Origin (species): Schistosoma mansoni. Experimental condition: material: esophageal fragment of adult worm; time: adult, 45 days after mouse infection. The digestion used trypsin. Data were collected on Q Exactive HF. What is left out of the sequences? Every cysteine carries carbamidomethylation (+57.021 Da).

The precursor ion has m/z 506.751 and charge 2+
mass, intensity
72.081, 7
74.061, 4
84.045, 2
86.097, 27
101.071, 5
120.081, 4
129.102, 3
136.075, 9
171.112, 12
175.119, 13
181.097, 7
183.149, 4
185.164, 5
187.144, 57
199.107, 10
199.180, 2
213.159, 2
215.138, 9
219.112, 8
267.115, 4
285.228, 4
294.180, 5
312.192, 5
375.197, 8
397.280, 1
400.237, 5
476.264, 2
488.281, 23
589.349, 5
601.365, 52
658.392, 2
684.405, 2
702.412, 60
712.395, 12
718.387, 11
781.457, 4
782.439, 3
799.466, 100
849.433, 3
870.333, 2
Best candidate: YMELAVMR [99%]
Monoisotopic mass: 1011.4882 Da
Organism: Schistosoma mansoni
Matched peaks: {"72.08": "V immonium", "84.05": "E-H2O immonium", "86.10": "L/I immonium", "136.08": "Y immonium", "175.12": "y1", "267.12": "a2", "476.26": "y4", "589.35": "y5", "718.39": "y6", "849.43": "y7"}
Apparently also in the isolation window: TLPTLLAER, charge 2, m/z 507.30; its peaks: b2 215.14, b3 312.19, y3 375.20, y4 488.28, y5 601.37, y6 702.41, y7 799.47